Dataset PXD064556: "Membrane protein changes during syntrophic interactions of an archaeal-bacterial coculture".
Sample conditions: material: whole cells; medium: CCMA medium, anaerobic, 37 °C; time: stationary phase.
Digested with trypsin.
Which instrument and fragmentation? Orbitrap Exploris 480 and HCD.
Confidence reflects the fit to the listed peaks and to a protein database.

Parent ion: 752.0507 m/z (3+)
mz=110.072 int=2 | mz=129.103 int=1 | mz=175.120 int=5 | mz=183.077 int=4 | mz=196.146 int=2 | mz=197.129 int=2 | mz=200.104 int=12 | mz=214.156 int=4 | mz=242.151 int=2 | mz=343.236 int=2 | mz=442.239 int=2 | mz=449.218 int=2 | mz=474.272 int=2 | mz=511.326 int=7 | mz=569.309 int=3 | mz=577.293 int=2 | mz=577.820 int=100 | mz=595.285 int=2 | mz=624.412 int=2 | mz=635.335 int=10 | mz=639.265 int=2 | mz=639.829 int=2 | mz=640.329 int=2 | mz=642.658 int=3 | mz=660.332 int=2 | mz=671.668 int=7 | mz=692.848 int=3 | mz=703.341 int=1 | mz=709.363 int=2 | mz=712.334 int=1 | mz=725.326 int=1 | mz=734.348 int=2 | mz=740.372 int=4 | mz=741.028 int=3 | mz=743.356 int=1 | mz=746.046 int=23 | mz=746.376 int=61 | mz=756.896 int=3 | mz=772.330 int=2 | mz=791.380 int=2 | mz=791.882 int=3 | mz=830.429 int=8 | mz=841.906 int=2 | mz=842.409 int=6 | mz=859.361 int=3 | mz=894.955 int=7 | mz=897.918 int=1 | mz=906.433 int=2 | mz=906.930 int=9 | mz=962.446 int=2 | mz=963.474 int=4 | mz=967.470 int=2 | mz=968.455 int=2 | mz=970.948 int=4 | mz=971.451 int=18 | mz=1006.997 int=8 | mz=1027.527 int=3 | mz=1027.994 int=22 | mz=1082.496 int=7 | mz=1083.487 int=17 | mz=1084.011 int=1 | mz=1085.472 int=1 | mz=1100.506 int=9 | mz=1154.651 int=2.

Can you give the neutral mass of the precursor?
The neutral mass is 2253.130 Da, from (m/z − 1.00728) × 3.

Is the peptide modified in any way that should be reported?
No, nothing to report.

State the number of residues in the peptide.
Residues: 19.

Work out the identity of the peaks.
175.12: y1
474.27: y4
660.33: y6
577.82: y10++
635.34: y11++
692.85: y12++
756.90: y13++
830.43: y14++
894.96: y15++
963.47: y16++
642.66: y16+++
1007.00: y17++
671.67: y17+++
709.36: y18+++
242.15: b2
595.29: b5
1100.51: b9
569.31: y10-NH3++
449.22: b4-NH3
725.33: b6-NH3
967.47: b8-H2O
968.46: b8-NH3
1082.50: b9-H2O
1083.49: b9-NH3
214.16: a2
746.05: p-H2O+++
746.38: p-NH3+++
110.07: imm. H

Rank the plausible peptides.
QLSHEFKDDPQLRGEIGER
Assignment confidence: 0.99